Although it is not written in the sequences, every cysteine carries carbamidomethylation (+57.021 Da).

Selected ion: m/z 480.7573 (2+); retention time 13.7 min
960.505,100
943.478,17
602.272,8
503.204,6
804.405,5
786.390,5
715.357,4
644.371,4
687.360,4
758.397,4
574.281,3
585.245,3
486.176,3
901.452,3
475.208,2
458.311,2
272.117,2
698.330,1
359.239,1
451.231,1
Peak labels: y3 359.239 | y4 458.311 | y6 644.371 | y7 804.405 | b4 503.204 | b5 602.272 | b6 715.357 | b7 786.390 | b4-NH3 486.176 | b5-NH3 585.245 | b6-NH3 698.330 | a4 475.208 | a5 574.281 | a6 687.360 | a7 758.397 | parent 960.505
Likeliest peptide: RCGEVIAR [99%]
Modified residues: only the fixed ones
Formula: C38H69N15O12S
Precursor mass error: +3.1 ppm
Matched intensity: 87%
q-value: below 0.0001
Observed mass: 959.500 Da
Order not shown by the fragments: G3-E4

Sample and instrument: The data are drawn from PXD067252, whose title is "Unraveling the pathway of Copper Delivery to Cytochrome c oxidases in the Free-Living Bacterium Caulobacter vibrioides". Species: Caulobacter vibrioides NA1000. The sample: strain: NA1000; material: whole cells. The enzyme used for digestion was trypsin. Instrument for these spectra: timsTOF Pro.